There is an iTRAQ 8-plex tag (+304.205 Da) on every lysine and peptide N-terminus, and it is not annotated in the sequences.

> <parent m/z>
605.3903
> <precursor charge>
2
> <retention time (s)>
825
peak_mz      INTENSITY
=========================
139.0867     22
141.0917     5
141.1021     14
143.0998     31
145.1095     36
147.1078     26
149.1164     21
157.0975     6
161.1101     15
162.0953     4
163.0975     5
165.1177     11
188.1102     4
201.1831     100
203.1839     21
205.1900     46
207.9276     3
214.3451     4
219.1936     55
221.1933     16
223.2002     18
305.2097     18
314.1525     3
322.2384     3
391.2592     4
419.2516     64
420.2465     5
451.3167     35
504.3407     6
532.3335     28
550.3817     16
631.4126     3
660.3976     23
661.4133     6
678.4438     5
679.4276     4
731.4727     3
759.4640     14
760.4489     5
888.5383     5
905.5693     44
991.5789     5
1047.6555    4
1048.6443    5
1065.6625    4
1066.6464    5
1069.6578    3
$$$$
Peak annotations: 451.3167 y1 +K, 550.3817 y2 +V, 678.4438 y4 +GA, 419.2516 b2 +GG, 532.3335 b3 +L, 660.3976 b5 +GA, 759.4640 b6 +V, 661.4133 y4-NH3, 391.2592 a2, 504.3407 a3, 731.4727 a6, 305.2097 intact tag
Top hit: GGLGAVK
Confidence: probable
Other possibilities: none found
Mods: only the fixed ones | Formula: C40[13C]14H96N14[15N]2O14 | Calculated mass: 1208.7702 Da | Precursor error: -3.5 ppm | Bonds covered: 4 of 6 | Source protein: Cytidine monophosphate N-acetylneuraminic acid synthetase a (A0A3Q1FPR1) | Position in protein: 242-248 | Taxon: Acanthochromis polyacanthus | Order not fixed by the main ion series: G1-G2, G4-A5

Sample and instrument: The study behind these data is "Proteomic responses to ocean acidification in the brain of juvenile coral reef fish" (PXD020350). The sample was sourced from Acanthochromis polyacanthus. Recorded for this sample: material: whole brain; time: juvenile, 5 weeks old; extract: protein, tryptic peptides, SCX fractionated; mixed channels: control and elevated CO2 (short-term, long-term, inter-generational) for sensitive and tolerant parental phenotypes. Proteins were proteolysed with trypsin. Measured on Q Exactive HF.